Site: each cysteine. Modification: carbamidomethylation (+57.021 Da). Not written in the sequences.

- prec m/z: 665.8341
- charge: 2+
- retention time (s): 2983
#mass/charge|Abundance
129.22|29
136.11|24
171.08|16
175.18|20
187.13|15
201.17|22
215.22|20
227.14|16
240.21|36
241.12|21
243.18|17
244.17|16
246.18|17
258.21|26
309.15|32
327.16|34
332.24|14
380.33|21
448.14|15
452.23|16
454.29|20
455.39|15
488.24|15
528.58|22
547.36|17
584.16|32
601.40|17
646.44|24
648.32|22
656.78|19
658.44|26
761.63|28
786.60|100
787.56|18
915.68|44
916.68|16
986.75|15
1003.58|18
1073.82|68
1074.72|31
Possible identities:
#1 EQSAEGAGLLEAR (99%)
Mods: none
Elemental formula: C54H91N17O22
Matched intensity: 50%
Backbone bonds with an ion: 9 of 12
Order not shown by the fragments: E1-Q2, G6-A7, L10-E11
Annotation: 175.18 y1, 240.21 b2-18, 246.18 y2, 258.21 b2, 327.16 b3-18, 488.24 y4, 601.40 y5, 656.78 precursor-18^2, 658.44 y6, 786.60 y8, 787.56 y8 13C, 915.68 y9, 916.68 y9 13C, 986.75 y10, 1073.82 y11, 1074.72 y11 13C

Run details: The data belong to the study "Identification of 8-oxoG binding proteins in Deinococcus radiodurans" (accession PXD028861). Sample source (organism): Deinococcus radiodurans R1 = ATCC 13939 = DSM 20539. Experimental condition: strain: R1 (ATCC 13939); material: whole-cell lysate; genotype: wild type; treatment: 8-oxoG-modified RNA bait; medium: TGY; time: harvested at OD600 0.8; extract: RNA affinity pull-down eluate. Enzyme used for proteolysis: trypsin. Dissociation method: HCD. MS2 resolution: low (0.5 m/z tolerance).